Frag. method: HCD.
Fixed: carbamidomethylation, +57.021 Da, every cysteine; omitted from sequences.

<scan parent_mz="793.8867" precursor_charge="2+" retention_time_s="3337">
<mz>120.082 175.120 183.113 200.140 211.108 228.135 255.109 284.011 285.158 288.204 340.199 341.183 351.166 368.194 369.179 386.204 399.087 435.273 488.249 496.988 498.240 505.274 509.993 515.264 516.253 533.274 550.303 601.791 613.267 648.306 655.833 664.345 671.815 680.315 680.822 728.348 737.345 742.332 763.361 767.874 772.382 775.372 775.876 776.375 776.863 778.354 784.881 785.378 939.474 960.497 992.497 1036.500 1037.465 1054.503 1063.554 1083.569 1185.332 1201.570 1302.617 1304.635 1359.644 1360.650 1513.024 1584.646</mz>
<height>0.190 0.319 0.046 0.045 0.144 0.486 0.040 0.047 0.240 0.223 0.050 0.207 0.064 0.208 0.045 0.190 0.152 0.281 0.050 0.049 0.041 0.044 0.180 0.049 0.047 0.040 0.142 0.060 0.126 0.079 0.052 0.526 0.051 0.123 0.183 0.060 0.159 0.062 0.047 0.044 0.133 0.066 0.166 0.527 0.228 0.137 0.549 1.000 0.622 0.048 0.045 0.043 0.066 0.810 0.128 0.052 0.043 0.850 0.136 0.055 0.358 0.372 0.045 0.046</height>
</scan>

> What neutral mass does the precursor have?
First m/z − 1.00728, then × 2: 1585.759 Da.

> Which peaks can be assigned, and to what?
175.120 -> y(1), 288.204 -> y(2), 435.273 -> y(3), 550.303 -> y(4), 664.345 -> y(5), 939.474 -> y(7), 1054.503 -> y(8), 1201.570 -> y(9), 1302.617 -> y(10), 1359.644 -> y(11), 680.315 -> y(11)++, 737.345 -> y(12)++, 228.135 -> b(2), 285.158 -> b(3), 386.204 -> b(4), 533.274 -> b(5), 648.306 -> b(6), 1037.465 -> b(9), 775.372 -> y(6)-NH3, 1036.500 -> y(8)-H2O, 671.815 -> y(11)-NH3++, 728.348 -> y(12)-H2O++, 211.108 -> b(2)-NH3, 368.194 -> b(4)-H2O, 369.179 -> b(4)-NH3, 515.264 -> b(5)-H2O, 516.253 -> b(5)-NH3, 778.354 -> b(7)-NH3, 200.140 -> a(2), 784.881 -> precursor-H2O++, 785.378 -> precursor-NH3++, 120.082 -> imm(F), 680.822 -> y(11)++ 13C, 1360.650 -> y(11) 13C

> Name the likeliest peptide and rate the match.
LNGTFDFQNDFLR (0.99)

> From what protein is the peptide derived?
Signal recognition particle receptor subunit alpha (SRPRA, P08240), residues 107 to 119.